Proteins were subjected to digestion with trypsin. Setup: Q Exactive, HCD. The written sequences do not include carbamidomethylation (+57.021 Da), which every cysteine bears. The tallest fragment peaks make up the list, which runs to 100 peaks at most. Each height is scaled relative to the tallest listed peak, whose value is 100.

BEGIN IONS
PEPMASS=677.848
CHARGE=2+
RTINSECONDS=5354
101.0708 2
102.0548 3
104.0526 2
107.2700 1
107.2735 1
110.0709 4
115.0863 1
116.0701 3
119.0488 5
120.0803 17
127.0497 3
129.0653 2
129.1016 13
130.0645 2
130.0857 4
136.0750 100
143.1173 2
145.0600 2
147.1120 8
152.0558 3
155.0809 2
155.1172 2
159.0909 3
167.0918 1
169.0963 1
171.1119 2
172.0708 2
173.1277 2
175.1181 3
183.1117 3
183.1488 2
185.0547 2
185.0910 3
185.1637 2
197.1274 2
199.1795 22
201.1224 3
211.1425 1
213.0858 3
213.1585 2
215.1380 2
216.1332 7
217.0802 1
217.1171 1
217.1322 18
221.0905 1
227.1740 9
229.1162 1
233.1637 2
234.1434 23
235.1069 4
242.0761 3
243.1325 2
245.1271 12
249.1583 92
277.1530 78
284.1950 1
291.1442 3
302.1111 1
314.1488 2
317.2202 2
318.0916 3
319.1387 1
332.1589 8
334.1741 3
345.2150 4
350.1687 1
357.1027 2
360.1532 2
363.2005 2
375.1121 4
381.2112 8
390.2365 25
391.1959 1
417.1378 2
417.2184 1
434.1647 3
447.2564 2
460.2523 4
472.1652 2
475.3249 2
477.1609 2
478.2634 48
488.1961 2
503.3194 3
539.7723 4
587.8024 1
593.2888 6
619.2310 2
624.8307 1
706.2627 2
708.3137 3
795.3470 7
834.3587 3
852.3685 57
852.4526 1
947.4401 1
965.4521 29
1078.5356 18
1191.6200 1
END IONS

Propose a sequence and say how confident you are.
- YLLIGSDDPFSK, high, 99%

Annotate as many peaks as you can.
120.08 immonium F; 127.05 internal GS-H2O; 129.10 y1-H2O; 130.09 y1-NH3; 136.08 immonium Y; 143.12 internal IG-CO; 145.06 internal GS; 147.11 y1; 171.11 internal IG; 185.09 internal DP-CO; 199.18 internal LL-CO; 213.09 internal DP; 216.13 y2-H2O; 217.12 y2-NH3; 217.13 internal PF-CO; 227.17 internal LL; 234.14 y2; 235.11 internal FS; 245.13 internal PF; 249.16 a2; 277.15 b2; 284.20 internal LIG; 314.15 internal PFS-H2O; 318.09 internal SDD; 332.16 internal PFS; 360.15 internal DPF; 363.20 y3-H2O; 375.11 internal GSDD; 381.21 y3; 390.24 b3; 460.25 y4-H2O; 475.32 a4; 478.26 y4; 503.32 b4; 539.77 y10^2; 587.80 y11-NH3^2; 593.29 y5; 708.31 y6; 795.35 y7; 834.36 y8-H2O; 852.37 y8; 947.44 y9-H2O; 965.45 y9; 1078.54 y10; 1191.62 y11

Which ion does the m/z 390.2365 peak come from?
m/z 390.2365 represents b3, namely the first 3 residues (YLL), charge 1+.